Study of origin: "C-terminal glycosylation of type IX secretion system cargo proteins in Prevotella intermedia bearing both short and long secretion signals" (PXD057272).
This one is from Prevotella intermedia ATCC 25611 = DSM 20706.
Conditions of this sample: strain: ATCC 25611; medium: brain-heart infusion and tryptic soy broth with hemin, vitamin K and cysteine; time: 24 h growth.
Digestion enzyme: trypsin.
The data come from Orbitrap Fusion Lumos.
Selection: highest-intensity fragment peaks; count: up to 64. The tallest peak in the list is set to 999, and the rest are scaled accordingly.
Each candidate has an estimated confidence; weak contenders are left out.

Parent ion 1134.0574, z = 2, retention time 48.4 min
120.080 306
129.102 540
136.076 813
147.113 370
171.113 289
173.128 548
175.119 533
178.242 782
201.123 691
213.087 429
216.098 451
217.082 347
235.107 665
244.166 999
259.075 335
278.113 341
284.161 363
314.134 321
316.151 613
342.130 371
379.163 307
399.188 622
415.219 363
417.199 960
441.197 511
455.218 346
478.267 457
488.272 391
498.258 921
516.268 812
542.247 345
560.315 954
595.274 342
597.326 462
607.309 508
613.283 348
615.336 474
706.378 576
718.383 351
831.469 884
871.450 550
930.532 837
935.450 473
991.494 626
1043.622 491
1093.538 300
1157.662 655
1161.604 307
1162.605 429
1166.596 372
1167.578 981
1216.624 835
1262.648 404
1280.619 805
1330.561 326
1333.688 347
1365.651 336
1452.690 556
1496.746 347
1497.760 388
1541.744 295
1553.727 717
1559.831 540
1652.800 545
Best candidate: SLTDVVVTSSNAC(cam)QVVESFPK, fairly confident, 90%
Modifications: carbamidomethylation on C13
Molecular formula: C97H159N25O35S
Theoretical neutral mass: 2266.1151 Da
Precursor error: -6.6 ppm
Backbone bonds with an ion: 13 of 20
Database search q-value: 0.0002
Taxon: Prevotella intermedia
Precursor neutral mass: 2266.100 Da
Order taken from the database: S1-L2, T3-D4, S10-A12, C13-V15, S18-F19
Peak labels: [(147.113, "y1"), (244.166, "y2"), (478.267, "y4"), (607.309, "y5"), (706.378, "y6"), (1093.538, "y9"), (1365.651, "y12"), (1452.690, "y13"), (1553.727, "y14"), (1652.800, "y15"), (201.123, "b2"), (417.199, "b4"), (516.268, "b5"), (615.336, "b6"), (129.102, "y1-H2O"), (284.161, "b3-H2O"), (399.188, "b4-H2O"), (498.258, "b5-H2O"), (597.326, "b6-H2O"), (173.128, "a2"), (488.272, "a5"), (316.151, "TDV internal"), (415.219, "TDVV internal"), (120.080, "immonium F")]